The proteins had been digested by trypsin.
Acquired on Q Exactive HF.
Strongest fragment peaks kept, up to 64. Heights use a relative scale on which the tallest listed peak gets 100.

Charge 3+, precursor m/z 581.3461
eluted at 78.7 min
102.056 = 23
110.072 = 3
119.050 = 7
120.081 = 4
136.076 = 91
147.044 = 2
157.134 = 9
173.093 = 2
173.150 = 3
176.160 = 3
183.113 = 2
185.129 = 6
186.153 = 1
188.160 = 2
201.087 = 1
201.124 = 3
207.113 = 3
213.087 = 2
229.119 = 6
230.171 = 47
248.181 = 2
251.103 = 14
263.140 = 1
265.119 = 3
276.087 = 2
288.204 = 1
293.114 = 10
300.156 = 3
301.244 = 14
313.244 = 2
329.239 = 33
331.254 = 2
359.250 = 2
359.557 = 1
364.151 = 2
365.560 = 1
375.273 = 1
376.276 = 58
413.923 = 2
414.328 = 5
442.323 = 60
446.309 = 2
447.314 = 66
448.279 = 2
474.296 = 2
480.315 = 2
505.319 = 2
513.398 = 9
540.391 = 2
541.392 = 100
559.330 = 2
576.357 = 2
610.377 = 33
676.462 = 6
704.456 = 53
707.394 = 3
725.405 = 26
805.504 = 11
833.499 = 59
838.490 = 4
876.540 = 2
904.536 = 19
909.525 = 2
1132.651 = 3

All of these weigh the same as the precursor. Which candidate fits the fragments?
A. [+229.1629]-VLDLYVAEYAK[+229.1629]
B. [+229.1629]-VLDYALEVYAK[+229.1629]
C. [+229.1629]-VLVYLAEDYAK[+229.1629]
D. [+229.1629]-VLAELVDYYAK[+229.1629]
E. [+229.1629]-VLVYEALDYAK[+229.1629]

E = [+229.1629]-VLVYEALDYAK[+229.1629]. Matched b and y ions per candidate: 9 for A, 9 for B, 10 for C, 7 for D and 14 for E.

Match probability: 99%
Annotated peaks: 102.06 = immonium E, 136.08 = immonium Y, 157.13 = internal-AL-CO, 173.09 = internal-EA-CO, 185.13 = internal-AL, 201.09 = internal-EA, 201.12 = internal-LD-CO, 229.12 = internal-LD, 230.17 = intact tag, 263.14 = internal-VY, 265.12 = internal-YE-CO, 293.11 = internal-YE, 300.16 = internal-ALD, 301.24 = a1, 329.24 = b1, 359.25 = y1-NH3, 364.15 = internal-YEA, 376.28 = y1, 414.33 = a2, 442.32 = b2, 447.31 = y2, 513.40 = a3, 541.39 = b3, 610.38 = y3, 676.46 = a4, 704.46 = b4, 707.39 = y10^2, 725.41 = y4, 805.50 = a5, 833.50 = b5, 838.49 = y5, 876.54 = a6, 904.54 = b6, 909.53 = y6, 1132.65 = b8